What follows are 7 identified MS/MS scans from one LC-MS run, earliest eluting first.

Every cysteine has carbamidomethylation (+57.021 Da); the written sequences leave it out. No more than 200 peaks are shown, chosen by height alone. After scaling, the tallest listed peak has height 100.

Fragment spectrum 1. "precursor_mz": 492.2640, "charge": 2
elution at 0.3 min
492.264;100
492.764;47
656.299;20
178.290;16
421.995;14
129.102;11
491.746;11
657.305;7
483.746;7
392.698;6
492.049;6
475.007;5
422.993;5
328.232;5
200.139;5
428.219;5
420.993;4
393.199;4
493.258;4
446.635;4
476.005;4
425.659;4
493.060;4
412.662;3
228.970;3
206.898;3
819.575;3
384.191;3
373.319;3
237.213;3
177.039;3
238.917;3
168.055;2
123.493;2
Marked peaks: 656.299: y5+ | 392.698: y6++ | 428.219: y7++ | 200.139: b2+ | 328.232: b3+ | 384.191: y6-NH3++ | 483.746: p-NH3++ | 492.264: p++ | 393.199: y6++ isotope | 492.764: p++ isotope | 657.305: y5+ isotope
Candidate: KAKPHCSR - probable
Mods: only the fixed ones; Precursor error: +0.4 ppm; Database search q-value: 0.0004; Order not fixed by the main ion series: P4-R8

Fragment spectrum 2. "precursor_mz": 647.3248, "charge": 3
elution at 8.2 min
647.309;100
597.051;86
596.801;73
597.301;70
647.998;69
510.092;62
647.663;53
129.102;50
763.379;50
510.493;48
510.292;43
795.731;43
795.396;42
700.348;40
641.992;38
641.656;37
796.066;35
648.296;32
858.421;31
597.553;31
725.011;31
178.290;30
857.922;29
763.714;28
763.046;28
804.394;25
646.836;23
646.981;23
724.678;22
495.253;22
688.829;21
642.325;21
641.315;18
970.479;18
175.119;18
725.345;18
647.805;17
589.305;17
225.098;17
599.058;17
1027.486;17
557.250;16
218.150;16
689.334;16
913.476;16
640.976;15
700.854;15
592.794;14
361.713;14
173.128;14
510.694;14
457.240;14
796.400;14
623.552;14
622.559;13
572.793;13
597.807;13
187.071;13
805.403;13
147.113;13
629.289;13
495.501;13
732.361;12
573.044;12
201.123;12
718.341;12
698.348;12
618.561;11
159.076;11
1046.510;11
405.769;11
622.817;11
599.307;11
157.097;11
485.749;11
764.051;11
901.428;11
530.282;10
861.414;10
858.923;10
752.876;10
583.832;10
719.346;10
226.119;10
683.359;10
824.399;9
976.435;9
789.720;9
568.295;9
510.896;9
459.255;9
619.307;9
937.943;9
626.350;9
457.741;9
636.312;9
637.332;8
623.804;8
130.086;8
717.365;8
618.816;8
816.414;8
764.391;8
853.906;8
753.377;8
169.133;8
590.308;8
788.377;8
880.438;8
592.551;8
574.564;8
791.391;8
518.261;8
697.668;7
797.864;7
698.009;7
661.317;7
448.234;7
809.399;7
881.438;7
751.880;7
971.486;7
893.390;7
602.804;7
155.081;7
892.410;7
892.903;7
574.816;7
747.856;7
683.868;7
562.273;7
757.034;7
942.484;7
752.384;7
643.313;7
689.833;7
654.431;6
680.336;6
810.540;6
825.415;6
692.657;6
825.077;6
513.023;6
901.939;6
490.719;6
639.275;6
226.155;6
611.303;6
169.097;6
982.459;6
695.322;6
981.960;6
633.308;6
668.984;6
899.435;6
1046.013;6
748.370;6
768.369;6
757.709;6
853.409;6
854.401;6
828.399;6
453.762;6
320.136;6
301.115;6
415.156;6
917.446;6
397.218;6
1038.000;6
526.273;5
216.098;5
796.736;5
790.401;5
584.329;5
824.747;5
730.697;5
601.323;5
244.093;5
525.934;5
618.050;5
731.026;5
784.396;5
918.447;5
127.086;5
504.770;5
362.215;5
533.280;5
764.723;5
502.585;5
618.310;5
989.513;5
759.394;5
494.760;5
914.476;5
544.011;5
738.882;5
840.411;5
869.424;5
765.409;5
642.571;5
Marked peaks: 147.113: y1+ | 218.150: y2+ | 459.255: y5+ | 759.394: y8+ | 816.414: y9+ | 913.476: y10+ | 457.240: y10++ | 485.749: y11++ | 698.348: b7+ | 899.435: b10+ | 970.479: b11+ | 1027.486: b12+ | 129.102: y1-H2O+ | 130.086: y1-NH3+ | 201.123: y2-NH3+ | 448.234: y10-H2O++ | 680.336: b7-H2O+ | 824.399: b9-H2O+ | 633.308: b15-NH3++ | 732.361: b17-H2O++ | 809.399: b19-H2O++ | 853.409: b20-NH3++ | 641.656: p-NH3+++ | 457.741: y10++ isotope | 641.992: p-NH3+++ isotope | 642.325: p-NH3+++ 2nd isotope | 853.906: b20-NH3++ isotope | 854.401: b20-NH3++ 2nd isotope | 914.476: y10+ isotope | 971.486: b11+ isotope
Candidate: AQGRGEVGSGAGPGTQAGPSAK - probable
Mods: none; Precursor error: +0.9 ppm; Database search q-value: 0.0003; Order not fixed by the main ion series: A1-V7, G8-G10, T15-A17, G18-S20

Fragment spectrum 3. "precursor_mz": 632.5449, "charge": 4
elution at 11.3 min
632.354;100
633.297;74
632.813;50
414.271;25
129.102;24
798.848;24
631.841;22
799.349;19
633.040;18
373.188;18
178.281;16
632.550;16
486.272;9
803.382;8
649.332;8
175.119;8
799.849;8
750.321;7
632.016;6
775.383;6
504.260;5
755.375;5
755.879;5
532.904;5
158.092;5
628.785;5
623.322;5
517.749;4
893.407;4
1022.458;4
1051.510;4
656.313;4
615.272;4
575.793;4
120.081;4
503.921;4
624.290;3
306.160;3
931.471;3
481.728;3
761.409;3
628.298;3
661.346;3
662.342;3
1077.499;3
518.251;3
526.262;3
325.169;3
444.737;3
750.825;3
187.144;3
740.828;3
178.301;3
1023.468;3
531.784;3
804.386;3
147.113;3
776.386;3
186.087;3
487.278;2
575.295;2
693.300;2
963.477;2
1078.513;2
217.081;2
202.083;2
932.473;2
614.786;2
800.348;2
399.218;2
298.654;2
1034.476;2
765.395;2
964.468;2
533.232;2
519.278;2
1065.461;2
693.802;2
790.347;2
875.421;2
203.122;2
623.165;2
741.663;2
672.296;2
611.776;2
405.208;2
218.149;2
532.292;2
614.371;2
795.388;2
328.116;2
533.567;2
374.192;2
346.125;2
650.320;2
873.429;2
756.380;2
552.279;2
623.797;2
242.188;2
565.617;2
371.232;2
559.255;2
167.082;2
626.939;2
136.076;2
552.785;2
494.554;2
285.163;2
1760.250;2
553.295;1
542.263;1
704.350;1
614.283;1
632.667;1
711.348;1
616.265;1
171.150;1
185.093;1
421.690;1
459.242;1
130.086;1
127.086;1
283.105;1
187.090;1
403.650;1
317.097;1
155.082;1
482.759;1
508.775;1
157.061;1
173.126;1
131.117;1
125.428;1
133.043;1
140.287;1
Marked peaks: 175.119: y1+ | 306.160: y2+ | 481.728: y7++ | 611.776: y9++ | 693.300: y10++ | 750.321: y11++ | 798.848: y12++ | 532.904: y12+++ | 285.163: b2+ | 542.263: b4+ | 656.313: b6+ | 803.382: b7+ | 931.471: b8+ | 158.092: y1-NH3+ | 790.347: y12-NH3++ | 775.383: a7+ | 628.298: p-NH3++++ | 120.081: imm(F) | 136.076: imm(Y) | 693.802: y10++ isotope | 750.825: y11++ isotope | 776.386: a7+ isotope | 799.349: y12++ isotope | 799.849: y12++ 2nd isotope | 800.348: y12++ 3rd isotope | 804.386: b7+ isotope | 932.473: b8+ isotope
Candidate: RQQEGGFKPNYMENREQEMR - confident
Mods: none; Precursor error: +0.5 ppm; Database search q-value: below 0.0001; Order not fixed by the main ion series: R1-Q2, Q3-E4, M12-E13, N14-E18

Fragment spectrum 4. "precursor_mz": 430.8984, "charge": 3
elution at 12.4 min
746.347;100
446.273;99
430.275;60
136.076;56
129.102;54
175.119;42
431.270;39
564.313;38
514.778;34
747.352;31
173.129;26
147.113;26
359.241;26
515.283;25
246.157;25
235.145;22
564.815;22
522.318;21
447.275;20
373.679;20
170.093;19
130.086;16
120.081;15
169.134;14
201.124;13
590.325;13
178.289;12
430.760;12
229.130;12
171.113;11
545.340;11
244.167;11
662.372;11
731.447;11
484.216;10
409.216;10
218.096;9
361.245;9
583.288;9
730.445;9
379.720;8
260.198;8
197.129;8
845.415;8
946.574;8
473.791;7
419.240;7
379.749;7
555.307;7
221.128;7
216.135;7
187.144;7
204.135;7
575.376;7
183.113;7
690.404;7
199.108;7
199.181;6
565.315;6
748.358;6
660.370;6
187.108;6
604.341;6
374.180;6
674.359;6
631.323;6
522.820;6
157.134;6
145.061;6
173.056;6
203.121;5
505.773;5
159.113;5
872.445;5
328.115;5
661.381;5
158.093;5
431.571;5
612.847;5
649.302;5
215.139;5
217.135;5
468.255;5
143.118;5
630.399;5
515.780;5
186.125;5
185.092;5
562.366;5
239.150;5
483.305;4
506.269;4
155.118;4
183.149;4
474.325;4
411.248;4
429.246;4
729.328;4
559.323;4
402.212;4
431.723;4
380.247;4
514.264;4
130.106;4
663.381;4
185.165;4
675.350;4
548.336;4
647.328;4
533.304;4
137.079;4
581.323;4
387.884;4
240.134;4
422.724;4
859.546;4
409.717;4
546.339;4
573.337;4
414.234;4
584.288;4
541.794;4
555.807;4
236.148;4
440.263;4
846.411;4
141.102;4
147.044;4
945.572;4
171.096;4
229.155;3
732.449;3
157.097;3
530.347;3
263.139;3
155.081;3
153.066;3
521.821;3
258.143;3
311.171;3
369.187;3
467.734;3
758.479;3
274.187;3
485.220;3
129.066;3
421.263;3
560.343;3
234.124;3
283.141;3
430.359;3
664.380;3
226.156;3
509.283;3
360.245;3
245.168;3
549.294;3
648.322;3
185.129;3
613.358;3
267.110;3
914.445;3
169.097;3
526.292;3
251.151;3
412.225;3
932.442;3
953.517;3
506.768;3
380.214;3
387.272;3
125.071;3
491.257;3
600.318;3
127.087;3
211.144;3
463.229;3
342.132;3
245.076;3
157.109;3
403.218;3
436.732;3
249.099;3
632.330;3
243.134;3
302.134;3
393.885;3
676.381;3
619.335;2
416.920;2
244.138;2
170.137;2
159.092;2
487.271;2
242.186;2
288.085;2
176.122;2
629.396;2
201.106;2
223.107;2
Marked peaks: 175.119: y1+ | 246.157: y2+ | 359.241: y3+ | 446.273: y4+ | 545.340: y5+ | 660.370: y6+ | 872.445: y8+ | 436.732: y8++ | 514.778: y9++ | 564.313: y10++ | 263.139: b2+ | 419.240: b3+ | 631.323: b5+ | 746.347: b6+ | 373.679: b6++ | 845.415: b7+ | 932.442: b8+ | 157.109: y1-H2O+ | 158.093: y1-NH3+ | 229.130: y2-NH3+ | 429.246: y4-NH3+ | 505.773: y9-H2O++ | 555.307: y10-H2O++ | 402.212: b3-NH3+ | 729.328: b6-NH3+ | 914.445: b8-H2O+ | 514.264: b9-H2O++ | 235.145: a2+ | 157.134: internal LA-CO | 159.113: internal VS-CO | 169.097: internal VS-H2O | 173.129: internal SL-CO | 183.113: internal SL-H2O | 185.129: internal LA | 187.108: internal VS | 201.124: internal SL | 302.134: internal DVS | 328.115: internal PDD | 369.187: internal RPD | 468.255: internal VRPD | 484.216: internal RPDD | 136.076: imm(Y) | 137.079: imm(Y) isotope | 176.122: y1+ isotope | 236.148: a2+ isotope | 360.245: y3+ isotope | 374.180: b6++ isotope | 403.218: b3-NH3+ isotope | 447.275: y4+ isotope | 485.220: internal RPDD isotope | 515.283: y9++ isotope | 515.780: y9++ 2nd isotope | 546.339: y5+ isotope | 555.807: y10-H2O++ isotope | 564.815: y10++ isotope | 565.315: y10++ 2nd isotope | 632.330: b5+ isotope | 747.352: b6+ isotope | 748.358: b6+ 2nd isotope | 846.411: b7+ isotope
Candidate: YVRPDDVSLAR - confident
Mods: none; Precursor error: +0.4 ppm; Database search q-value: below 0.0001; Order not fixed by the main ion series: P4-D5

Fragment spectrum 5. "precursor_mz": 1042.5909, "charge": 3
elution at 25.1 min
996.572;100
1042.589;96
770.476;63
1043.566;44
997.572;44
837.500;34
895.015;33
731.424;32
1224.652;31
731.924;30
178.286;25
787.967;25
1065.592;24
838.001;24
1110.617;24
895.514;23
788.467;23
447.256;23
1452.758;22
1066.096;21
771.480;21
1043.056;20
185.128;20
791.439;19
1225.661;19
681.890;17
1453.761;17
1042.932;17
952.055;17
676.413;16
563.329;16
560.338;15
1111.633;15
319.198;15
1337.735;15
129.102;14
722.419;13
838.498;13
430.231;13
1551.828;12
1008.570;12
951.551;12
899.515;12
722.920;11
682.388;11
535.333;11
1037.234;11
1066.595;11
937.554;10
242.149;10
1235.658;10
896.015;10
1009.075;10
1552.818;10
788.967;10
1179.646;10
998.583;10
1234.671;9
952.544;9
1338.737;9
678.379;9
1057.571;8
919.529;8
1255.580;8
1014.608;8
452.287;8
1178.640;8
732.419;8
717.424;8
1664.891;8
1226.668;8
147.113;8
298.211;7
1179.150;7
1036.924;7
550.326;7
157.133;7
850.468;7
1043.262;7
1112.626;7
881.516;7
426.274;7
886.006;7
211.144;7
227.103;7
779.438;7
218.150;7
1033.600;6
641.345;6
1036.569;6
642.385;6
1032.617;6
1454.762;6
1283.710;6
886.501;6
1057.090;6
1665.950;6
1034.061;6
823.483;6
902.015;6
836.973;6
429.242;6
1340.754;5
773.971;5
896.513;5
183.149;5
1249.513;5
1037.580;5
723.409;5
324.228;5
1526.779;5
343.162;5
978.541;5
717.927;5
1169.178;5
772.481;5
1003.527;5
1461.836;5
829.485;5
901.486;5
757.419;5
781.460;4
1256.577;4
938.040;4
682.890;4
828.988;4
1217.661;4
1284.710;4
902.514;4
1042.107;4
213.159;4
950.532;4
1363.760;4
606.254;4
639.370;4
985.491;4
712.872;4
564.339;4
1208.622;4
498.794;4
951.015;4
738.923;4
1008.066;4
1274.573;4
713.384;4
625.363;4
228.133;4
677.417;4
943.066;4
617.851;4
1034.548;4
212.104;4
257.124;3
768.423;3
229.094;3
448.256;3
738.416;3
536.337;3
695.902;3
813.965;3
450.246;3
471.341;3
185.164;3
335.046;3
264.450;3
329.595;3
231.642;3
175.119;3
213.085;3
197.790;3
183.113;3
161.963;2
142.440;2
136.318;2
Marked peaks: 147.113: y1+ | 218.150: y2+ | 319.198: y3+ | 447.256: y4+ | 560.338: y5+ | 770.476: y7+ | 899.515: y8+ | 996.572: y9+ | 498.794: y9++ | 1110.617: y10+ | 1224.652: y11+ | 1337.735: y12+ | 1452.758: y13+ | 1551.828: y14+ | 185.128: b2+ | 298.211: b3+ | 426.274: b4+ | 563.329: b5+ | 676.413: b6+ | 791.439: b7+ | 919.529: b8+ | 1032.617: b9+ | 1234.671: b11+ | 617.851: b11++ | 681.890: b12++ | 1461.836: b13+ | 731.424: b13++ | 787.967: b14++ | 837.500: b15++ | 895.015: b16++ | 951.551: b17++ | 1008.570: b18++ | 1065.592: b19++ | 1178.640: b21++ | 1283.710: b23++ | 129.102: y1-H2O+ | 429.242: y4-H2O+ | 430.231: y4-NH3+ | 881.516: y8-H2O+ | 938.040: y17-NH3++ | 1014.608: b9-H2O+ | 1217.661: b11-NH3+ | 722.419: b13-H2O++ | 779.438: b14-NH3++ | 828.988: b15-NH3++ | 886.006: b16-H2O++ | 1057.090: b19-NH3++ | 157.133: a2+ | 535.333: a5+ | 1036.569: p-H2O+++ | 1036.924: p-NH3+++ | 1042.589: p+++ | 183.149: internal PL-CO | 185.164: internal VL-CO | 211.144: internal PL | 212.104: internal NP | 213.159: internal VL | 227.103: internal PE | 228.133: internal IN | 229.094: internal NN | 242.149: internal IQ | 324.228: internal PLI | 343.162: internal DIN | 450.246: internal AIQH | 452.287: internal PLIQ | 550.326: internal PEPLI | 678.379: internal PEPLIQ | 448.256: y4+ isotope | 536.337: a5+ isotope | 677.417: b6+ isotope | 682.388: b12++ isotope | 682.890: b12++ 2nd isotope | 722.920: b13-H2O++ isotope | 731.924: b13++ isotope | 732.419: b13++ 2nd isotope | 771.480: y7+ isotope | 772.481: y7+ 2nd isotope | 788.467: b14++ isotope | 788.967: b14++ 2nd isotope | 829.485: b15-NH3++ isotope | 838.001: b15++ isotope | 838.498: b15++ 2nd isotope | 886.501: b16-H2O++ isotope | 895.514: b16++ isotope | 896.015: b16++ 2nd isotope | 896.513: b16++ 3rd isotope | 952.055: b17++ isotope | 997.572: y9+ isotope | 998.583: y9+ 2nd isotope | 1009.075: b18++ isotope | 1042.932: p+++ isotope | 1043.262: p+++ 2nd isotope | 1066.096: b19++ isotope | 1066.595: b19++ 2nd isotope | 1179.150: b21++ isotope | 1179.646: b21++ 2nd isotope | 1225.661: y11+ isotope | 1226.668: y11+ 2nd isotope | 1338.737: y12+ isotope | 1453.761: y13+ isotope | 1454.762: y13+ 2nd isotope | 1552.818: y14+ isotope
Candidate: IAIQHLDKISDKVLVDINNPEPLIQTAK - confident
Mods: none; Precursor error: +0.4 ppm; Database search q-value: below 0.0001; Order not fixed by the main ion series: I1-A2, S10-D11, P22-L23

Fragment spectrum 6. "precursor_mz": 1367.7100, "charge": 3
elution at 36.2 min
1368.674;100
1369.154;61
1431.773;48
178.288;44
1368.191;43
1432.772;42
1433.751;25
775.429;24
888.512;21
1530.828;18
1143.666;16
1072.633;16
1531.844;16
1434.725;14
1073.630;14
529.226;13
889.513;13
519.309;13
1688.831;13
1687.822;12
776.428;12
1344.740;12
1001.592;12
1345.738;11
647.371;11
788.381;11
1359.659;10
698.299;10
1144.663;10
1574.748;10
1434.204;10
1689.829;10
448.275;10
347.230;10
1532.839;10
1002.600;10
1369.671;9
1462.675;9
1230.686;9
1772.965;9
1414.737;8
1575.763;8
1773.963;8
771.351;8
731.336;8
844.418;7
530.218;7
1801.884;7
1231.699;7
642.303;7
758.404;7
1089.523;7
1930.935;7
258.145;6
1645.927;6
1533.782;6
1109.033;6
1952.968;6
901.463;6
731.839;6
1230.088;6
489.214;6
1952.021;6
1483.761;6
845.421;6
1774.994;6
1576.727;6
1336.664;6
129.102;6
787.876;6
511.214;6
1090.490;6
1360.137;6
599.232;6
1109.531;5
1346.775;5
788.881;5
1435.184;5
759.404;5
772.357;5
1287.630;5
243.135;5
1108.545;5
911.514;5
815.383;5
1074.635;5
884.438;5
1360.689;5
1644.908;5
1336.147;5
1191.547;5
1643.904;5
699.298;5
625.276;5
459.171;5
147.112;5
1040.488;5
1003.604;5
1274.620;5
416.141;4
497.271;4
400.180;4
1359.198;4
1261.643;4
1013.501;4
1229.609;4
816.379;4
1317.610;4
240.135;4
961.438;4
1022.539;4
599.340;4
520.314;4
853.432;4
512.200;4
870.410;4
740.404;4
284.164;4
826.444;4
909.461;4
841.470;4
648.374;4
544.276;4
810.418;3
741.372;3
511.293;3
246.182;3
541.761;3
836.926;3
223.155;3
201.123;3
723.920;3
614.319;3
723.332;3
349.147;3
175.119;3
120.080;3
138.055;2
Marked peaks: 147.112: y1+ | 246.182: y2+ | 347.230: y3+ | 448.275: y4+ | 519.309: y5+ | 647.371: y6+ | 775.429: y7+ | 888.512: y8+ | 1001.592: y9+ | 1072.633: y10+ | 1143.666: y11+ | 1230.686: y12+ | 1344.740: y13+ | 1431.773: y14+ | 1530.828: y15+ | 1643.904: y16+ | 1772.965: y17+ | 258.145: b3+ | 489.214: b5+ | 961.438: b10+ | 731.336: b14++ | 1574.748: b15+ | 787.876: b15++ | 1687.822: b16+ | 844.418: b16++ | 1108.545: b21++ | 1229.609: b23++ | 129.102: y1-H2O+ | 758.404: y7-NH3+ | 1414.737: y14-NH3+ | 1433.751: y27-H2O++ | 240.135: b3-H2O+ | 201.123: internal TV | 243.135: internal EL | 400.180: internal GNDI | 416.141: internal EGND | 520.314: y5+ isotope | 648.374: y6+ isotope | 731.839: b14++ isotope | 759.404: y7-NH3+ isotope | 776.428: y7+ isotope | 889.513: y8+ isotope | 1002.600: y9+ isotope | 1003.604: y9+ 2nd isotope | 1073.630: y10+ isotope | 1074.635: y10+ 2nd isotope | 1144.663: y11+ isotope | 1231.699: y12+ isotope | 1345.738: y13+ isotope | 1432.772: y14+ isotope | 1531.844: y15+ isotope | 1532.839: y15+ 2nd isotope | 1575.763: b15+ isotope | 1644.908: y16+ isotope | 1688.831: b16+ isotope | 1689.829: b16+ 2nd isotope | 1773.963: y17+ isotope
Candidate: TGVACSVSQAQKDELILEGNDIELVSNSAALIQQATTVK - confident
Mods: only the fixed ones; Precursor error: +3.3 ppm; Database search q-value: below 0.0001; Order not fixed by the main ion series: T1-V3, A4-C5, S6-A10, Q11-E14, L17-D21

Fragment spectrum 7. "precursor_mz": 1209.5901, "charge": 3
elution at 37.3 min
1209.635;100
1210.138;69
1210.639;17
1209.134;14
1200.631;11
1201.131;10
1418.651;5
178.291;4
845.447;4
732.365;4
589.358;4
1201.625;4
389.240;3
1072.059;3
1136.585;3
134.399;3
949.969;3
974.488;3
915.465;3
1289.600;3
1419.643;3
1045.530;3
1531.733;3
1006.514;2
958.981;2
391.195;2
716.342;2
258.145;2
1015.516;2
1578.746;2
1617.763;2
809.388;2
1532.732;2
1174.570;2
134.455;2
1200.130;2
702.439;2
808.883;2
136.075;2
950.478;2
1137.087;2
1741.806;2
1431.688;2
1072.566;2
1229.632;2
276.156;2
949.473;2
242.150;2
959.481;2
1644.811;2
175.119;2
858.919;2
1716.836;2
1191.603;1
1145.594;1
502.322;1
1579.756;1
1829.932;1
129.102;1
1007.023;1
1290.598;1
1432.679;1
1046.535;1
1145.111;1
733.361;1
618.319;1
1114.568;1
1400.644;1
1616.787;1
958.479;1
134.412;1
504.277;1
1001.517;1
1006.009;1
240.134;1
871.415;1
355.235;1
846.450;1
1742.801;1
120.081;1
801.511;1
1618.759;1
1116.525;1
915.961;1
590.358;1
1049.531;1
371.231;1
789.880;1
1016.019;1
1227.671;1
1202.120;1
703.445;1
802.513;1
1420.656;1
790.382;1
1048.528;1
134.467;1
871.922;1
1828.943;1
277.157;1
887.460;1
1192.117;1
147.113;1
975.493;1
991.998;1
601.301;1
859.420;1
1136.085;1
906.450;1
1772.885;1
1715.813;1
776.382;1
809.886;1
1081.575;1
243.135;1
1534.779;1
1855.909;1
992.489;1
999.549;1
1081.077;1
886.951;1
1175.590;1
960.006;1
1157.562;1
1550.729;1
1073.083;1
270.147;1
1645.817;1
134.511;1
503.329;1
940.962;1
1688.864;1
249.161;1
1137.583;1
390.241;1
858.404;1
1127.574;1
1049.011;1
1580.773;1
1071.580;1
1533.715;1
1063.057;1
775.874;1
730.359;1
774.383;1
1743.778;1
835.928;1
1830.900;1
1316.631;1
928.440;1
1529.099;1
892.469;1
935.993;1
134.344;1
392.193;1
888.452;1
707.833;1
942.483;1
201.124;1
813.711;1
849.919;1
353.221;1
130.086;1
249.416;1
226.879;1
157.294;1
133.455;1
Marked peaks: 175.119: y1+ | 391.195: y3+ | 504.277: y4+ | 618.319: y5+ | 732.365: y6+ | 845.447: y7+ | 974.488: y8+ | 1045.530: y9+ | 1174.570: y10+ | 1289.600: y11+ | 1418.651: y12+ | 1531.733: y13+ | 1644.811: y14+ | 1772.885: y15+ | 886.951: y15++ | 774.383: b7+ | 887.460: b8+ | 1001.517: b9+ | 1116.525: b10+ | 1229.632: b11+ | 1316.631: b12+ | 1431.688: b13+ | 716.342: b13++ | 1578.746: b14+ | 789.880: b14++ | 1741.806: b15+ | 871.415: b15++ | 991.998: b17++ | 1048.528: b18++ | 601.301: y5-NH3+ | 1157.562: y10-NH3+ | 1400.644: y12-H2O+ | 270.147: b3-H2O+ | 707.833: b13-NH3++ | 1201.625: a11+ | 355.235: internal IQL | 120.081: imm(F) | 136.075: imm(Y) | 790.382: b14++ isotope | 846.450: y7+ isotope | 871.922: b15++ isotope | 975.493: y8+ isotope | 1046.535: y9+ isotope | 1290.598: y11+ isotope | 1419.643: y12+ isotope | 1420.656: y12+ 2nd isotope | 1532.732: y13+ isotope | 1579.756: b14+ isotope | 1580.773: b14+ 2nd isotope | 1645.817: y14+ isotope | 1742.801: b15+ isotope
Candidate: TSVYVSHINDLSDFYIQLIEDEAEINNLSER - confident
Mods: none; Precursor error: +1.7 ppm; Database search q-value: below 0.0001; Order not fixed by the main ion series: T1-H7, S29-E30

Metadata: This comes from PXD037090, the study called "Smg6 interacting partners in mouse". The biological material was derived from Mus musculus. Experimental condition: material: chromatoid body from testis; genotype: Smg6 germ-cell conditional knockout (Ngn3-Cre); extract: DDX4 immunoprecipitation (chromatoid body isolation). Proteolytic enzyme: trypsin. Spectra from LTQ Orbitrap Elite, fragmentation method HCD.